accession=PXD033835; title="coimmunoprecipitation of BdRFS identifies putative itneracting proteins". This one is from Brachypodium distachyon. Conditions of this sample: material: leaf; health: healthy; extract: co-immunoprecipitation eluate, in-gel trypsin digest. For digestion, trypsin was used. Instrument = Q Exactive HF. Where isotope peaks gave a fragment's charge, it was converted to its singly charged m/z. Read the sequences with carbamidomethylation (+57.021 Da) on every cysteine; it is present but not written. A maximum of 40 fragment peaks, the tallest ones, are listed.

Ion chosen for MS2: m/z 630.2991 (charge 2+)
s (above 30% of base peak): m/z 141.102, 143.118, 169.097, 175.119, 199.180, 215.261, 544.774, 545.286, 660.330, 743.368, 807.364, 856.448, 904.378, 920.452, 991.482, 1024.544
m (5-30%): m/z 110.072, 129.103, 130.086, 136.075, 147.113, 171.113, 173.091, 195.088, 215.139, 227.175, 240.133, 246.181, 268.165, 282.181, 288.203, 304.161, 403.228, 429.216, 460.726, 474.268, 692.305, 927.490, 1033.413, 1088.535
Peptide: LIEPDQEMER
Estimated probability: 99%
Formula: C52H86N14O20S
Theoretical neutral mass: 1258.5864 Da
Mass error: -2.1 ppm
Explained intensity: 15%
Backbone bonds with an ion: 5 of 9
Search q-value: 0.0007
Source protein: MI domain-containing protein (LOC100822809, I1IZA9)
Position in protein: 323-332
Fragment annotation:
175.12  y1
304.16  y2
692.31  y5
904.38  y7
1033.41  y8
227.18  b2
199.18  a2